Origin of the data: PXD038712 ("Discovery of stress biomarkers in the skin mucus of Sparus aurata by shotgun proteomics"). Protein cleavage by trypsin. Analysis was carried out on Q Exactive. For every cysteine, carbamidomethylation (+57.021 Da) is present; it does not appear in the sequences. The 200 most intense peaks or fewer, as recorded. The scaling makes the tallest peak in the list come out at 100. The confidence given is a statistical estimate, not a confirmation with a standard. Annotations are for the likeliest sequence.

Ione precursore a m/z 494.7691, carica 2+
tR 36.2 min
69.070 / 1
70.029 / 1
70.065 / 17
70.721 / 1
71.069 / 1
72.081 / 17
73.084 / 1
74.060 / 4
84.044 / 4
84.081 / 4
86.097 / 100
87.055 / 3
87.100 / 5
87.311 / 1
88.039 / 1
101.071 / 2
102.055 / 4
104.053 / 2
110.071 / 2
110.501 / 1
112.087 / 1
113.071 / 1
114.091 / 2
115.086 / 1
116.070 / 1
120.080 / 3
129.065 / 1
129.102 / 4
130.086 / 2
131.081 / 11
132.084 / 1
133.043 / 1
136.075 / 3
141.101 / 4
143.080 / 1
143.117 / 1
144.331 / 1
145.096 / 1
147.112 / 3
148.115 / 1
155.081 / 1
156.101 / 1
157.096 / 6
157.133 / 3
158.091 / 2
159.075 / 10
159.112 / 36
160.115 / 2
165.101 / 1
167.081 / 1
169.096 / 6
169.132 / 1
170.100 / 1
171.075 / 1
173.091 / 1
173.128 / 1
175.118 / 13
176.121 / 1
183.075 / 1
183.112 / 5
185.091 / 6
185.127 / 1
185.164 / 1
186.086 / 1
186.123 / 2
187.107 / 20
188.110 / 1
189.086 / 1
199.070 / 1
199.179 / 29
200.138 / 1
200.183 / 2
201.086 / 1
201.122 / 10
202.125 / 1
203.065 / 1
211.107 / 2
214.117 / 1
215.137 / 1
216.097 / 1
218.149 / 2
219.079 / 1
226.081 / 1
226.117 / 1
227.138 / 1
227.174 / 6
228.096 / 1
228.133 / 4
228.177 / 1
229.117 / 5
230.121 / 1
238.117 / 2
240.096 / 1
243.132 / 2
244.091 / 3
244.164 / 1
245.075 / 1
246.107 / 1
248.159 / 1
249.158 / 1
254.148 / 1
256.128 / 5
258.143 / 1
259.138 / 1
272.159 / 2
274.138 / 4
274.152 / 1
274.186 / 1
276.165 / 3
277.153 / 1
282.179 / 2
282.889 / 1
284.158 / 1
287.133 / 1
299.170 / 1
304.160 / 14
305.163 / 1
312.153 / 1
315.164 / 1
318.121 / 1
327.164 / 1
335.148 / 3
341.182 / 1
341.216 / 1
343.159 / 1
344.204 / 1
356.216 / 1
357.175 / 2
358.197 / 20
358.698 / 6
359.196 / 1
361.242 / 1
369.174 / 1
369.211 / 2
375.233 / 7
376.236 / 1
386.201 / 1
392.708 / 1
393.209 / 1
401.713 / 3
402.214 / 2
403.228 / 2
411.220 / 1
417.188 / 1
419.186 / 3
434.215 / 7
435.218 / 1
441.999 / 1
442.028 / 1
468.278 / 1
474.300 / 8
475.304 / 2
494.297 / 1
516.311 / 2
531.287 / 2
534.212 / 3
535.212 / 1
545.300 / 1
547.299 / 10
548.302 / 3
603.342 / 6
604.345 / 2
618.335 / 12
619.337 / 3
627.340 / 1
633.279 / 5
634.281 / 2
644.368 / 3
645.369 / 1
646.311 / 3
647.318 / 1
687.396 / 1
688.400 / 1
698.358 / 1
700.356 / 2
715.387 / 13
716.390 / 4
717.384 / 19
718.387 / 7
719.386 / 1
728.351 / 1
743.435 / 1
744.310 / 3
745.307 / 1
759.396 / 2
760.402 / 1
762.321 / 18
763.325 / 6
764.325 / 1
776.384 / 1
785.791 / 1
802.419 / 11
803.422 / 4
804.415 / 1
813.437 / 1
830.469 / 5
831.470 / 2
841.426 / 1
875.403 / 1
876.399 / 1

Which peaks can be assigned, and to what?
y(1) (175.118), y(2) (335.148), y(3) (434.215), y(4) (547.299), y(4)^2+ (274.152), y(5) (618.335), y(6) (715.387), y(6)^2+ (358.197), y(7) (802.419), y(7)^2+ (401.713), b(2) (187.107), b(3) (274.138), y(1)-NH3 (158.091), y(2)-NH3 (318.121), y(3)-NH3 (417.188), y(6)-NH3 (698.358), y(7)-H2O^2+ (392.708), b(2)-H2O (169.096), b(3)-H2O (256.128), a(2) (159.112), int(SP-CO) (157.096), int(AL-CO) (157.133), int(SP-H2O) (167.081), int(SP) (185.091), int(AL) (185.127), int(PAL) (282.179), int(VSP) (284.158), int(SPAL) (369.211), imm. P (70.065), imm. V (72.081), imm. L/I (86.097), imm. R-NH3 (112.087), imm. C(cam) (133.043), imm. P isotope (71.069), imm. V isotope (73.084), imm. L/I isotope (87.100), a(2) isotope (160.115), b(2)-H2O isotope (170.100), y(1) isotope (176.121), b(2) isotope (188.110), y(6)^2+ isotope (358.698), y(7)-H2O^2+ isotope (393.209), y(7)^2+ isotope (402.214), y(3) isotope (435.218), y(4) isotope (548.302), y(5) isotope (619.337), y(6) isotope (716.390), y(7) isotope (803.422)

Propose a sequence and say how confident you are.
SVSPALVCR [90%]

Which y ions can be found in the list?
y1, y2, y3, y4, y5, y6 and y7.